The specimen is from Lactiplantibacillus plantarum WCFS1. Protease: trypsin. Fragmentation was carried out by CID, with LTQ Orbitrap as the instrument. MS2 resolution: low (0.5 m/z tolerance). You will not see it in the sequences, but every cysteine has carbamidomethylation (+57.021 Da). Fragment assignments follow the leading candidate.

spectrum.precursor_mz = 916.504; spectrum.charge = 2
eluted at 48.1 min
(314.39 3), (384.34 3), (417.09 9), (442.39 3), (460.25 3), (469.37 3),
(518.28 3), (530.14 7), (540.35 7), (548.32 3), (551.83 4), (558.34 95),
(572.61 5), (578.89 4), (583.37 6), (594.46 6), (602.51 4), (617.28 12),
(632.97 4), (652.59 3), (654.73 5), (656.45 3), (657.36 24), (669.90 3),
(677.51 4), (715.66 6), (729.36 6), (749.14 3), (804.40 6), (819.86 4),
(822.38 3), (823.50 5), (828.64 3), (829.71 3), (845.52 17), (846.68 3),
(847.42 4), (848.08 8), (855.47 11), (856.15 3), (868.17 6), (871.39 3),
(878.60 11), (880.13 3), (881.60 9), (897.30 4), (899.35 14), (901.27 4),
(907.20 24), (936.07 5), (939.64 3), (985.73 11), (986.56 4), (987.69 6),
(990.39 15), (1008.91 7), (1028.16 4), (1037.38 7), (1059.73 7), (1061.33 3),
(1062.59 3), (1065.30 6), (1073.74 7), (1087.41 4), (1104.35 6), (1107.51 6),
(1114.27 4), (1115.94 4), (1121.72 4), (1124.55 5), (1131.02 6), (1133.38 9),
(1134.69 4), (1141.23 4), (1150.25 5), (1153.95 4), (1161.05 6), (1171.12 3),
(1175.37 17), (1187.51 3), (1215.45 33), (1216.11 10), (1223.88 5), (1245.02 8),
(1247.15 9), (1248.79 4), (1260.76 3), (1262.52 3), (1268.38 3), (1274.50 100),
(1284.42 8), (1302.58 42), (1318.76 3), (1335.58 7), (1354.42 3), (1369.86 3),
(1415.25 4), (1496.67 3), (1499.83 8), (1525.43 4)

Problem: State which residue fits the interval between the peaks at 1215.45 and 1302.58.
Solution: The gap is 87.13, which matches serine (S), residue mass 87.03.

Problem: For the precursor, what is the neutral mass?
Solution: That works out to 1830.993 Da: (m/z − 1.00728) × 2.

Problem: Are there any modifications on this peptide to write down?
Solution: None.

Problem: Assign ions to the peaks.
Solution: 558.34 (y(5)); 657.36 (y(6) +V); 804.40 (y(7) +F); 990.39 (y(8) +W); 1215.45 (y(10) +PQ); 1302.58 (y(11) +S); 417.09 (b(4)); 530.14 (b(5) +I); 617.28 (b(6) +S); 1175.37 (b(10)); 1274.50 (b(11) +V); 1499.83 (b(13) +PQ); 1284.42 (y(11)-H2O); 1496.67 (y(13)-H2O); 907.20 (p-H2O++)

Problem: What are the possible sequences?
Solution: AVFVISPQWFVPQGTR
Confidence: almost certain, 99%

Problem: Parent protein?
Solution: Protein DltD (dltD, F9UPX5), residues 126 to 141.